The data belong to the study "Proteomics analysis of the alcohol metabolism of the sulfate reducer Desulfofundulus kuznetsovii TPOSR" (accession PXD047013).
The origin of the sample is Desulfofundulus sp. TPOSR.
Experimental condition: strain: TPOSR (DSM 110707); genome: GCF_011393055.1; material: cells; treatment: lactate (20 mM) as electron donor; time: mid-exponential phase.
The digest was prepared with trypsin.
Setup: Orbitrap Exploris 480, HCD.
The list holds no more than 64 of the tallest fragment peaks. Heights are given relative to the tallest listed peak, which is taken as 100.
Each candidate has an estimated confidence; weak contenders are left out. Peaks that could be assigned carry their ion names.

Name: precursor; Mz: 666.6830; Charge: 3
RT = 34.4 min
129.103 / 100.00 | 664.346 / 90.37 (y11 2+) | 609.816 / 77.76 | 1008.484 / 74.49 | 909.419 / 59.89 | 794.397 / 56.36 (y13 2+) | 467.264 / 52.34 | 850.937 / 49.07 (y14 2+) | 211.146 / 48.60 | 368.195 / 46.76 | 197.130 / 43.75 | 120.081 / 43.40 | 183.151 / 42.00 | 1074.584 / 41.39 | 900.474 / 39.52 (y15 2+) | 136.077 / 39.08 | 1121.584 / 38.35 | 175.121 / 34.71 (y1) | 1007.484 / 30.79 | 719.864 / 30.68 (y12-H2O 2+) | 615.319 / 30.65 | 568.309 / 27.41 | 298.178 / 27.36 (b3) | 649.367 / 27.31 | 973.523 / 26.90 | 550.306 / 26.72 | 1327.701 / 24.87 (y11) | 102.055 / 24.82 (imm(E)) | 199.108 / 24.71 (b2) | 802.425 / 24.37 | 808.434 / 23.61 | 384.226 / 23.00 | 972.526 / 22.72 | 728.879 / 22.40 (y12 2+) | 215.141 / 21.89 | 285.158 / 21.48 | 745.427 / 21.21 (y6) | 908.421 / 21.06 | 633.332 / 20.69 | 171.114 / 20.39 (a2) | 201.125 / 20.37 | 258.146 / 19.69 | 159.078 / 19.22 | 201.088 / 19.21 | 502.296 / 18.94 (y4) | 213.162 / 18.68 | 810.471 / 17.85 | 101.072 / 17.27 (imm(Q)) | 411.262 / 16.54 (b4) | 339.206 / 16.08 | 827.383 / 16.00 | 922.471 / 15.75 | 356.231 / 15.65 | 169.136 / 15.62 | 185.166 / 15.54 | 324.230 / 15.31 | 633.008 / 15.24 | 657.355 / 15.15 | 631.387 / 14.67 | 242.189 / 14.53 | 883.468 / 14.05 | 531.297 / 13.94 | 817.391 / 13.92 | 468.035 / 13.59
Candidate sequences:
1) TPVLMEPDQELDKIVDR [0.99]
Modifications: none
Error: +6.6 ppm
Intensity explained: 27%
Source protein: Tetratricopeptide repeat-containing protein (SAMN02745219_01512, A0A1M6FQ53)
Protein positions: 330-346